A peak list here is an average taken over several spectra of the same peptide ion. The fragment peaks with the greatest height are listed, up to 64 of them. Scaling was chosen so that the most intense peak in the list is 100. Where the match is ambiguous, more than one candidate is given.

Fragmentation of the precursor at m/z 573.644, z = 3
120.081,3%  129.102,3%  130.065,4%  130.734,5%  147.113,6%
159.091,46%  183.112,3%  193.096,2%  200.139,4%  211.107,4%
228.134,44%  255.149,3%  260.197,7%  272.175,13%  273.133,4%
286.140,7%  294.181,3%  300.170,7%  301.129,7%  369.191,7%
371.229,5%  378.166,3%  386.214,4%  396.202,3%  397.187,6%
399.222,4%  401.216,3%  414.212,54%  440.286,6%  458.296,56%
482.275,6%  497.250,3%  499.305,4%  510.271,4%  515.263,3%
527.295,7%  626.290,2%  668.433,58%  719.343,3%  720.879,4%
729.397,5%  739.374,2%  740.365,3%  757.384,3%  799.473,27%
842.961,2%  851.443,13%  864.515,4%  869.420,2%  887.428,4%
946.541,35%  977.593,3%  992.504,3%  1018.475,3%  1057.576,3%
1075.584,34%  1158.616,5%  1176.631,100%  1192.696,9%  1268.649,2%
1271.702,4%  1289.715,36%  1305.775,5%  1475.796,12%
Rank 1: LNWLTEFM(ox)PLPTIK
Estimated confidence: moderate, 80%
Could also be: LNW(ox)LTEFMPLPTIK (very weak, 20%)
Too few site-determining ions to place the modification firmly.
Explained peaks under the best match: 120.081 -> imm. F; 129.102 -> y1-H2O; 147.113 -> y1; 159.091 -> imm. W; 200.139 -> a2; 211.107 -> b2-NH3; 228.134 -> b2; 260.197 -> y2; 272.175 -> int WL-CO; 273.133 -> int NW-CO; 300.170 -> int WL; 301.129 -> int NW; 378.166 -> int TEF; 386.214 -> a3; 396.202 -> b3-H2O; 397.187 -> b3-NH3; 401.216 -> int WLT; 414.212 -> b3; 440.286 -> y4-H2O; 458.296 -> y4; 499.305 -> a4; 510.271 -> b4-NH3; 515.263 -> int NWLT; 527.295 -> b4; 668.433 -> y6; 729.397 -> a6; 739.374 -> b6-H2O; 740.365 -> b6-NH3; 757.384 -> b6; 887.428 -> b7-NH3

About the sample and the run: The sample was prepared from Escherichia coli. Fragmentation was done with HCD.